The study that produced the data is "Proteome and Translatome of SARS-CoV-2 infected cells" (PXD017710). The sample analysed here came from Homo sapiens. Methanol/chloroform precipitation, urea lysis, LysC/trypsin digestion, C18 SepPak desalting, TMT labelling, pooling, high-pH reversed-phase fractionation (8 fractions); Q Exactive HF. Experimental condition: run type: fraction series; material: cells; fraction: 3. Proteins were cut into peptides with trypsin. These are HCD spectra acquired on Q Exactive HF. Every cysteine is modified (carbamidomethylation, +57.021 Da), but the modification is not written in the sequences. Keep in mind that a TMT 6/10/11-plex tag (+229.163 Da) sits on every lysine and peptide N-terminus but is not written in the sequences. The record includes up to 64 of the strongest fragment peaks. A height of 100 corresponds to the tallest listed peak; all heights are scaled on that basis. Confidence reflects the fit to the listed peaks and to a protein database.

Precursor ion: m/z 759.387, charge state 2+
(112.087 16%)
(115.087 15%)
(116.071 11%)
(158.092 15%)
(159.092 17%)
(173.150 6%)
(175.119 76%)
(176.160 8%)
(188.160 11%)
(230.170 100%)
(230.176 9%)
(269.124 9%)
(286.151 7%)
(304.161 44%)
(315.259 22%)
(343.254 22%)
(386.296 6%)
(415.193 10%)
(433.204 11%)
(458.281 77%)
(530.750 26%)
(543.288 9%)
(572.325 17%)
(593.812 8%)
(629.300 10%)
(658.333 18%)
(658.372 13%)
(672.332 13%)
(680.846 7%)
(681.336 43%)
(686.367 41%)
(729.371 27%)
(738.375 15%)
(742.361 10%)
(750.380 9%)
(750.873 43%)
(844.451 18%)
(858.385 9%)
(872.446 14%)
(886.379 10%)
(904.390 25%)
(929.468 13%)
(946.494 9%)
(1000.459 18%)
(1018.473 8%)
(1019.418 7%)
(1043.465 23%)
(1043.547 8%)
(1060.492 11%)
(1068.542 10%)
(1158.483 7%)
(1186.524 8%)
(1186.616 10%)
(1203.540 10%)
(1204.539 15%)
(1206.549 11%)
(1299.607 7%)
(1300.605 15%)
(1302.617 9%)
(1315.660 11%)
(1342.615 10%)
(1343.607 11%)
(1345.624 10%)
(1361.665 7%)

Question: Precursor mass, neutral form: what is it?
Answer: Mass (neutral) 1516.759 Da, computed as (m/z − 1.00728) × 2.

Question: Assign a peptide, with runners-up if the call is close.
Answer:
1) LDNNWGREER, near certain, 99%

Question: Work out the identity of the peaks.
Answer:
Imm-R-NH3 112.09
y1-NH3 158.09
Imm-W 159.09
y1 175.12
whole tag 230.17
y2-H2O 286.15
y2 304.16
a1 315.26
b1 343.25
y3-H2O 415.19
y3 433.20
b2 458.28
y8++ 530.75
b7++ 543.29
b3 572.33
y5-NH3 629.30
a4 658.37
b9++ 672.33
b4 686.37
p-H2O++ 750.38
p-NH3++ 750.87
a5 844.45
b5 872.45
b6 929.47
y8-NH3 1043.47
y8 1060.49
b7-NH3 1068.54
y9-NH3 1158.48

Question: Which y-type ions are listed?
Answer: y1, y2, y3 and y8.

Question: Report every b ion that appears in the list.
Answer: b1, b2, b3, b4, b5, b6, b7 and b9.

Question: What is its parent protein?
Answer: Galectin-3 (LGALS3, P17931), residues 177 to 186.

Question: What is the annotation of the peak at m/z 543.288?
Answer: At m/z 543.288: b7++, corresponding to the first 7 residues (LDNNWGR), charge 2+.